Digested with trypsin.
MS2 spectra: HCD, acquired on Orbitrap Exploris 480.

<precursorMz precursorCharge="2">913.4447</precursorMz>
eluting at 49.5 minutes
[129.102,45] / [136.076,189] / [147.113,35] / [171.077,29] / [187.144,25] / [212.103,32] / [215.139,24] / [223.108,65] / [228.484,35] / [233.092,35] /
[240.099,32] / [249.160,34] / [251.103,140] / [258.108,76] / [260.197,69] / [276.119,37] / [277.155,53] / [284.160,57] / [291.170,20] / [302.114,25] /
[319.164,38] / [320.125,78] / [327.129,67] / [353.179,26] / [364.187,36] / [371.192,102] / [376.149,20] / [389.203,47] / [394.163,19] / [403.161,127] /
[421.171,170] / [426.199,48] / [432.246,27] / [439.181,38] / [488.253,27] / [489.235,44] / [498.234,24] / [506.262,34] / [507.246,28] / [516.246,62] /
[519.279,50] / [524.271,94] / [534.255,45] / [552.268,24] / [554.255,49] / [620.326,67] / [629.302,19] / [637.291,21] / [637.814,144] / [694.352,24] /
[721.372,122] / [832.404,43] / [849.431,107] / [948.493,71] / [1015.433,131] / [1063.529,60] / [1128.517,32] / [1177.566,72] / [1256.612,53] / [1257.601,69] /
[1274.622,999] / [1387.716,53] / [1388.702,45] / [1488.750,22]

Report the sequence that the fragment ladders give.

The 2+ precursor ion, m/z 913.4447, has neutral mass 1824.875 Da.

Series: y; read from: C-terminus; start: water plus a proton (19.018):
y1 147.113: +128.095 = K
y2 260.197: +113.084 = L/I
y4 432.246: +172.049 = possibly D + G (order not shown)
y5 519.279: +87.033 = S
y6 620.326: +101.047 = T
y7 721.372: +101.046 = T
y8 849.431: +128.059 = Q
y9 948.493: +99.062 = V
y10 1063.529: +115.036 = D
y11 1177.566: +114.037 = N
y12 1274.622: +97.056 = P
y13 1387.716: +113.094 = L/I
y14 1488.750: +101.034 = T
MH+ minus the last y ion: 337.13 = an open gap

b ions: N-terminus first, starting mass one proton (1.007):
b2 251.103: +250.096 = possibly C + F, or S + Y (order not shown)
b4 439.181: +188.078 = possibly G + M, or S + T (order not shown)
b5 552.268: +113.087 = L/I

Between the cleavages of b 251.103 and y 1488.750, by the precursor mass: 87.04 = S

Result: <250.096>STLPNDVQTTS<172.049>LK, incomplete where a mass is shown. Any L could be I.

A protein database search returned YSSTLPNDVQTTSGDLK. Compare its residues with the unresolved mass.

250.096 = YS (calculated 250.095)
172.049 = GD (calculated 172.048)
Total: 1824.874 Da calculated, 1824.875 Da from the precursor.

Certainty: secure
Ion assignments: 129.102 -> y1-H2O; 136.076 -> Y immonium; 147.113 -> y1; 187.144 -> internal TL-CO; 212.103 -> internal PN; 215.139 -> internal TL; 223.108 -> a2; 233.092 -> b2-H2O; 251.103 -> b2; 258.108 -> internal SST-H2O; 260.197 -> y2; 276.119 -> internal SST; 320.125 -> b3-H2O; 327.129 -> internal PND; 389.203 -> internal SSTL; 421.171 -> b4-H2O; 426.199 -> internal PNDV; 432.246 -> y4; 439.181 -> b4; 519.279 -> y5; 524.271 -> a5; 534.255 -> b5-H2O; 552.268 -> b5; 554.255 -> internal PNDVQ; 620.326 -> y6; 629.302 -> y12-NH3(2+); 637.814 -> y12(2+); 694.352 -> y13(2+); 721.372 -> y7; 832.404 -> y8-NH3; 849.431 -> y8; 948.493 -> y9; 1063.529 -> y10; 1177.566 -> y11; 1256.612 -> y12-H2O; 1257.601 -> y12-NH3; 1274.622 -> y12; 1387.716 -> y13; 1488.750 -> y14